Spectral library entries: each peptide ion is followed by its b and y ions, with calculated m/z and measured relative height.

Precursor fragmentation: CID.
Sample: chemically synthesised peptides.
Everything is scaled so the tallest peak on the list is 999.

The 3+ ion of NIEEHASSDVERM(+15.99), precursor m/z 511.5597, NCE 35
166.053	23	y1
226.102	19	y3^2
228.134	113	b2
275.636	25	y4^2
312.143	6	b5^2
322.154	29	y2
333.150	17	y5^2
347.661	13	b6^2
357.177	16	b3
376.666	28	y6^2
391.177	34	b7^2
420.182	10	y7^2
434.693	12	b8^2
451.197	139	y3
455.700	13	y8^2
486.219	26	b4
492.207	70	b9^2
524.230	33	y9^2
541.741	98	b10^2
550.265	56	y4
588.751	45	y10^2
606.262	10	b11^2
623.278	9	b5
653.272	999	y11^2
665.292	39	y5
684.313	41	b12^2
694.315	8	b6
709.814	31	y12^2
752.324	33	y6
781.348	14	b7
839.356	34	y7
868.380	6	b8
910.393	5	y8
983.406	14	b9
1082.475	1	b10

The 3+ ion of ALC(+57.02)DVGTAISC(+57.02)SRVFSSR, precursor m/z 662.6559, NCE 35
185.128	1	b2
262.151	5	y2
298.164	6	y5^2
345.159	51	b3
349.183	9	y3
376.214	11	y6^2
419.730	10	y7^2
460.186	39	b4
496.251	21	y4
499.745	61	y8^2
543.261	136	y9^2
559.254	126	b5
595.320	163	y5
599.803	99	y10^2
616.276	40	b6
635.322	160	y11^2
685.846	131	y12^2
696.324	16	b13^2
714.357	825	y13^2
717.324	25	b7
745.858	31	b14^2
751.421	19	y6
763.891	200	y14^2
788.361	113	b8
819.392	15	b15^2
821.404	465	y15^2
862.908	40	b16^2
901.420	999	y16^2
901.445	999	b9
906.424	22	b17^2
957.962	6	y17^2
988.477	13	b10
998.484	2	y8
1148.507	3	b11
1235.539	1	b12
1269.637	1	y11
1490.709	1	b14

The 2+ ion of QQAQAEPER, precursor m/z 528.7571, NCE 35
175.119	56	y1
257.124	70	b2
301.151	31	y5^2
304.162	10	y2
328.162	37	b3
365.180	68	y6^2
400.698	138	y7^2
401.214	999	y3
456.220	80	b4
464.728	53	y8^2
601.294	299	y5
656.300	96	b6
729.353	93	y6
753.353	23	b7
800.390	152	y7

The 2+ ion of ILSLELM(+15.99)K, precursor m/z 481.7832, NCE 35
147.113	7	y1
227.175	268	b2
294.148	8	y2
314.207	33	b3
368.699	12	y6^2
407.232	25	y3
425.241	9	y7^2
427.292	8	b4
536.275	42	y4
556.334	8	b5
649.359	61	y5
669.418	5	b6
736.391	999	y6
816.454	16	b7
849.475	45	y7

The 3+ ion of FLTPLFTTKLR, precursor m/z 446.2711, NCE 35
175.119	3	y1
208.653	2	y3^2
259.176	2	y4^2
261.160	183	b2
288.203	4	y2
309.700	8	y5^2
362.207	74	b3
383.235	7	y6^2
416.298	5	y3
439.777	15	y7^2
459.260	1	b4
488.303	371	y8^2
517.346	17	y4
525.305	2	b9^2
538.827	999	y9^2
572.344	2	b5
595.369	72	y10^2
618.393	18	y5
719.413	2	b6
765.462	3	y6
878.546	1	y7
975.599	1	y8

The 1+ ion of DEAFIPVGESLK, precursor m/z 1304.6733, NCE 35
463.182	24	b4
476.271	7	y4
533.293	110	y5
576.266	21	b5
632.361	10	y6
673.319	4	b6
729.414	999	y7
772.388	8	b7
829.409	7	b8
842.498	105	y8
958.452	34	b9
989.567	64	y9
1045.484	25	b10
1060.604	141	y10
1158.568	19	b11
1189.646	276	y11

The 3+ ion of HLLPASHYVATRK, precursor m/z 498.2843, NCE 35
147.113	27	y1
152.111	2	y2^2
202.634	6	y3^2
231.147	5	b4^2
238.153	13	y4^2
251.150	374	b2
303.214	54	y2
310.182	24	b6^2
364.234	181	b3
378.711	422	b7^2
404.262	77	y3
437.748	89	y7^2
460.243	533	b8^2
461.287	148	b4
475.299	311	y4
481.264	295	y8^2
509.777	67	b9^2
516.783	28	y9^2
532.324	47	b5
545.296	50	b10^2
565.309	544	y10^2
574.367	379	y5
595.819	66	b11^2
619.356	149	b6
621.851	999	y11^2
673.870	83	b12^2
678.393	399	y12^2
737.430	334	y6
756.415	95	b7
874.489	14	y7
919.478	1	b8
961.521	7	y8
1032.558	4	y9
1129.611	2	y10

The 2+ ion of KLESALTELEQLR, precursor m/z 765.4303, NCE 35
242.186	38	b2
288.203	50	y2
371.229	95	b3
372.219	17	b7^2
394.219	3	y6^2
416.262	148	y3
458.261	38	b4
493.282	16	b9^2
501.285	23	y8^2
529.298	138	b5
545.304	227	y4
580.320	5	y10^2
642.382	266	b6
644.841	19	y11^2
658.388	383	y5
678.374	11	b12^2
701.383	34	y12^2
743.430	184	b7
787.431	398	y6
872.472	154	b8
888.479	999	y7
985.556	111	b9
1001.563	760	y8
1072.600	285	y9
1114.599	127	b10
1159.632	548	y10
1242.658	54	b11
1288.674	549	y11
1355.742	82	b12
1401.758	292	y12